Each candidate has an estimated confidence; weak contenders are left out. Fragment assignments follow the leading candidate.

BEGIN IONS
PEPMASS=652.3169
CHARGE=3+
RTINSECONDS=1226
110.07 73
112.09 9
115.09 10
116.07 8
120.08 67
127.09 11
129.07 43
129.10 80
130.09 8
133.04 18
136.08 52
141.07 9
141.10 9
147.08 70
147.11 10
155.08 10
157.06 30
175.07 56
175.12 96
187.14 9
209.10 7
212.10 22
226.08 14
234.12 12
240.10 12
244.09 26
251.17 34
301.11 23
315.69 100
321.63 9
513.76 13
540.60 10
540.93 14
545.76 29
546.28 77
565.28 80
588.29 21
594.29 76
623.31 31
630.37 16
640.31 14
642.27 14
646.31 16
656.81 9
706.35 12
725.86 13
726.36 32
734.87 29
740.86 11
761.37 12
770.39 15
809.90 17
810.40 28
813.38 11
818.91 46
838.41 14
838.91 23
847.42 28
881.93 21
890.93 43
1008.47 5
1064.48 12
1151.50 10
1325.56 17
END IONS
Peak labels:
y1 +R: 175.12
y4²⁺ +GLR: 251.17
y5 +E: 630.37
y5²⁺: 315.69
y11²⁺: 706.35
y12²⁺ +G: 734.87
y13²⁺ +A: 770.39
y14²⁺ +P: 818.91
y15²⁺ +G: 847.42
y15³⁺: 565.28
y16²⁺ +S: 890.93
y16³⁺: 594.29
y17³⁺ +S: 623.31
b2 +SS: 175.07
b13: 1325.56
y12-H2O²⁺: 725.86
y12-NH3²⁺: 726.36
y13-H2O²⁺: 761.37
y14-H2O²⁺: 809.90
y14-NH3²⁺: 810.40
y15-H2O²⁺: 838.41
y15-NH3²⁺: 838.91
y16-H2O²⁺: 881.93
b2-H2O: 157.06
b3-H2O: 244.09
b4-H2O: 301.11
a2: 147.08
precursor-H2O³⁺: 646.31
int. GP-CO: 127.09
int. AG: 129.07
int. GP: 155.08
Imm-R-NH3: 112.09
Imm-Y: 136.08
ID: SSSGPAGSYRPYDEGLRR - 0.99
Mods: none | Molecular formula: C82H127N27O29 | Precursor error: -0.2 ppm | Intensity explained: 64% | Bonds covered: 10 of 17 | From protein: Lysosomal alpha-glucosidase (GAA, P10253) | Organism: Homo sapiens | Observed mass: 1953.929 Da

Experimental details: The analysed material came from Homo sapiens. Conditions of this sample: material: urine; clinical group: healthy; extract: protein fraction (ultrafiltration retentate, digested); fraction: fraction 7-9; method: LC-MS/MS, Q Exactive. Precursor fragmentation: HCD.